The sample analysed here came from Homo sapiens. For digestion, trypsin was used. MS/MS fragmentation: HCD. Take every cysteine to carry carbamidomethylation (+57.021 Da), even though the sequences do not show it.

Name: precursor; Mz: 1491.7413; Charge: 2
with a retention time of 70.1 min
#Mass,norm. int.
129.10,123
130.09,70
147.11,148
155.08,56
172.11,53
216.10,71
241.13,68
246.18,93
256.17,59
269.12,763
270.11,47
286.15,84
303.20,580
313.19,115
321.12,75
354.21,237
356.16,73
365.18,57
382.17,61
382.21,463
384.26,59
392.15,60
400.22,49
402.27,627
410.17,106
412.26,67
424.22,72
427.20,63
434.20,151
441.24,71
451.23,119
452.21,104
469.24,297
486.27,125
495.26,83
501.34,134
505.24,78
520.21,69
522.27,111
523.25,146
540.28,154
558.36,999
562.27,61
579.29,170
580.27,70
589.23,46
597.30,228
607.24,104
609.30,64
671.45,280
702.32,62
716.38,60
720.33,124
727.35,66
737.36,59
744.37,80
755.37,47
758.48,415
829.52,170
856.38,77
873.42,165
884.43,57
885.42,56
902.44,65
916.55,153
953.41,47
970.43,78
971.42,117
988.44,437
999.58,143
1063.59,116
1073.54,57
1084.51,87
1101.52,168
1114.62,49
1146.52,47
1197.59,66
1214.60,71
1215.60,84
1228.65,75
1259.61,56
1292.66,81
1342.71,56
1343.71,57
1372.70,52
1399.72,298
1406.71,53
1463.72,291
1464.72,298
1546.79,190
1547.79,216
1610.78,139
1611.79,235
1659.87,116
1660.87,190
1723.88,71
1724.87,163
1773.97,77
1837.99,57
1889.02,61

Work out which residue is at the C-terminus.
That is lysine (K).

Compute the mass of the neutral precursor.
2981.468 Da, which is the difference m/z − 1.00728 multiplied by 2.

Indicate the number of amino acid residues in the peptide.
Length: 29 residues.

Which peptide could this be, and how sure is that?
- ASPGNLSQFEDILFGNNDM[Oxidation]SASIGVVGVK (confidence 99%)

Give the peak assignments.
129.10 is y1-H2O, 130.09 is y1-NH3, 147.11 is y1, 246.18 is y2, 256.17 is internal-GVV, 269.12 is internal-PGN, 303.20 is y3, 313.19 is internal-GVVG, 356.16 is internal-SPGN, 382.21 is internal-PGNL, 384.26 is y4-H2O, 392.15 is internal-FED, 402.27 is y4, 410.17 is b5-NH3, 427.20 is b5, 469.24 is internal-PGNLS, 501.34 is y5, 520.21 is internal-QFED, 522.27 is b6-H2O, 523.25 is b6-NH3, 540.28 is b6, 558.36 is y6, 597.30 is internal-PGNLSQ, 609.30 is b7-H2O, 671.45 is y7, 737.36 is b8-H2O, 755.37 is b8, 758.48 is y8, 829.52 is y9, 884.43 is b9-H2O, 902.44 is b9, 916.55 is y10, 999.58 is y11-CH4SO, 1063.59 is y11, 1228.65 is y13-CH4SO, 1292.66 is y13, 1399.72 is y15-CH4SO, 1406.71 is y14, 1463.72 is y15, 1464.72 is y15 M+1, 1546.79 is y16-CH4SO, 1547.79 is y16-CH4SO M+1, 1610.78 is y16, 1611.79 is y16 M+1, 1659.87 is y17-CH4SO, 1660.87 is y17-CH4SO M+1, 1723.88 is y17

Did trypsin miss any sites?
Missed sites: 0.